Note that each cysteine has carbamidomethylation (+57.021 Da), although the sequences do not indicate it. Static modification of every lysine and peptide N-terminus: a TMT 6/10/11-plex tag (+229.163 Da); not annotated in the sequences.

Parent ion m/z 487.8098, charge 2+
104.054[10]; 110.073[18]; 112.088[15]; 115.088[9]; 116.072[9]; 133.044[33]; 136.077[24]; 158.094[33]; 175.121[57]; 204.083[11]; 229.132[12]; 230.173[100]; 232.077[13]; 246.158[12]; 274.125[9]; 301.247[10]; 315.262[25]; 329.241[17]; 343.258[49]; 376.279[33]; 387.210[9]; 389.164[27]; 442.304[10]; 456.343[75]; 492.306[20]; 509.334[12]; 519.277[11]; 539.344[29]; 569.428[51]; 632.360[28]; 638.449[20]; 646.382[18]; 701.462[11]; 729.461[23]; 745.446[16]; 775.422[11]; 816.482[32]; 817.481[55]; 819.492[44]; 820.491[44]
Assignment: LLAAMAR
Posterior probability: 0.85
Mods: only the fixed ones
Formula: C40[13C]4H80N11[15N]O10S
Error: +10.7 ppm
Explained intensity: 46%
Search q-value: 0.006
From protein: Oxysterol-binding protein-related protein 1 (Osbpl1a, Q91XL9)
Precursor neutral mass: 973.605 Da
Residues whose order the peaks leave open: A3-M5
Ion assignments:
104.054[10] Imm-M; 110.073[18] ?; 112.088[15] Imm-R-NH3; 115.088[9] ?; 116.072[9] ?; 133.044[33] ?; 136.077[24] ?; 158.094[33] y(1)-NH3+; 175.121[57] y(1)+; 204.083[11] ?; 229.132[12] y(2)-NH3+; 230.173[100] intact tag; 232.077[13] ?; 246.158[12] y(2)+; 274.125[9] int. AAM; 301.247[10] ?; 315.262[25] a(1)+; 329.241[17] ?; 343.258[49] b(1)+; 376.279[33] ?; 387.210[9] int. LAAM; 389.164[27] ?; 442.304[10] ?; 456.343[75] b(2)+; 492.306[20] ?; 509.334[12] ?; 519.277[11] y(5)+; 539.344[29] ?; 569.428[51] ?; 632.360[28] y(6)+; 638.449[20] ?; 646.382[18] ?; 701.462[11] a(5)+; 729.461[23] b(5)+; 745.446[16] ?; 775.422[11] ?; 816.482[32] ?; 817.481[55] ?; 819.492[44] ?; 820.491[44] ?

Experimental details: Topical application of a cactus (Notocactus ottonis) cell extract, minoxidil (positive control) or vehicle was tested for hair growth in mice. Back skin was sampled at 1, 2 and 3 weeks for TMT-based proteomics. Sample conditions: organism: Mus musculus; material: skin; treatment: vehicle (propylene glycol, ethanol, water); time: 1 week; fraction: 4. Proteins were proteolysed with trypsin. Instrument used: Q Exactive. Fragmentation used: HCD.